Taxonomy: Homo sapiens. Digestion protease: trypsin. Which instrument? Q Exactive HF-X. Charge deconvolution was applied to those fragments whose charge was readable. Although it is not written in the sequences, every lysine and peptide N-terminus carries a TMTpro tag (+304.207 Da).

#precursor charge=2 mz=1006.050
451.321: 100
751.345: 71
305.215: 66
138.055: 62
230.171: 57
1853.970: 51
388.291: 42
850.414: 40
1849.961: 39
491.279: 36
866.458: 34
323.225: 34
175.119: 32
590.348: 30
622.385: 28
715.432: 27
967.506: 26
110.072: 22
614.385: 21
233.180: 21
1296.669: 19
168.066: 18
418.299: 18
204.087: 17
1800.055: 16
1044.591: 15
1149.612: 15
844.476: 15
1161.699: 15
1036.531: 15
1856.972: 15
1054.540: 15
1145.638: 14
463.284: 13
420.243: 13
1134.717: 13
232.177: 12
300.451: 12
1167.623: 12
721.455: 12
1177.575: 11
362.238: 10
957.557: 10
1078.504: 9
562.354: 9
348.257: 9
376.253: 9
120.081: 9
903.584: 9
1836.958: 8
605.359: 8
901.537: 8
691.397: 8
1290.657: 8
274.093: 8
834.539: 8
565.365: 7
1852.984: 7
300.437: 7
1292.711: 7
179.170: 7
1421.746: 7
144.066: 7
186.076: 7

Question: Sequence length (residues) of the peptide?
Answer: The peptide is 12 residues long.

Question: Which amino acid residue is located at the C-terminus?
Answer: It is lysine (K).

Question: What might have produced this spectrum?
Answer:
#1 GEVEFTSLETYK	very strong, 99%

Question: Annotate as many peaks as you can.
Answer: 120.081 (Imm-F); 305.215 (cleaved tag); 362.238 (b1+); 451.321 (y1+); 463.284 (a2+); 491.279 (b2+); 562.354 (a3+); 590.348 (b3+); 614.385 (y2+); 715.432 (y3+); 844.476 (y4+); 866.458 (b5+); 957.557 (y5+); 967.506 (b6+); 1036.531 (b7-H2O+); 1044.591 (y6+); 1054.540 (b7+); 1145.638 (y7+); 1149.612 (b8-H2O+); 1167.623 (b8+); 1292.711 (y8+); 1296.669 (b9+); 1421.746 (y9+)

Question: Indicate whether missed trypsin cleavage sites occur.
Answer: No.

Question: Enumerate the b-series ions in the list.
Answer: b1, b2, b3, b5, b6, b7, b8 and b9.